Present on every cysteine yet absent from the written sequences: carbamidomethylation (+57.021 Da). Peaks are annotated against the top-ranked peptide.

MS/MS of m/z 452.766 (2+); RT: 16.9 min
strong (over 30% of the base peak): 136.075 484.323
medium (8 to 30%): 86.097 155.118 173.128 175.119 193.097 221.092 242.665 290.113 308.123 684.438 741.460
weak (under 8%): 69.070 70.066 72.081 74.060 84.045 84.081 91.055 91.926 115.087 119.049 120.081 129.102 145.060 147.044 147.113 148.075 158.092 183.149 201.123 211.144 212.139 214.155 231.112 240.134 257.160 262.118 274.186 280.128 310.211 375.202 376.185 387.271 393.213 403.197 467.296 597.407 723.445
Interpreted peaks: 175.119 -> y1 +R | 274.186 -> y2 +V | 387.271 -> y3 +I | 484.323 -> y4 +P | 242.665 -> y4²⁺ | 597.407 -> y5 +I | 684.438 -> y6 +S | 741.460 -> y7 +G | 221.092 -> b2 +YG | 308.123 -> b3 +S | 158.092 -> y1-NH3 | 257.160 -> y2-NH3 | 467.296 -> y4-NH3 | 723.445 -> y7-H2O | 290.113 -> b3-H2O | 403.197 -> b4-H2O | 193.097 -> a2 | 280.128 -> a3 | 145.060 -> int(GS) | 173.128 -> int(SI-CO) | 183.149 -> int(IP-CO) | 201.123 -> int(SI) | 211.144 -> int(IP) | 310.211 -> int(PIV) | 70.066 -> immonium P | 72.081 -> immonium V | 86.097 -> immonium L/I | 136.075 -> immonium Y
Best candidate: YGSIPIVR
Match confidence: confident
Modifications: none
Chemical formula: C42H69N11O11
Calculated monoisotopic mass: 903.5178 Da
Intensity explained: 88%
Organism: Coprothermobacter proteolyticus
Neutral mass: 903.517 Da

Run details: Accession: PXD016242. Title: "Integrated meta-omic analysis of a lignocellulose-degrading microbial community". Sample conditions: organism: SEM1b microbial consortium (Ruminiclostridium thermocellum, Coprothermobacter proteolyticus, Methanothermobacter thermautotrophicus and others); material: cells from culture; medium: spruce cellulose medium; time: 18 h. The sample was digested using trypsin. The spectra come from Q Exactive, and fragmentation was by HCD.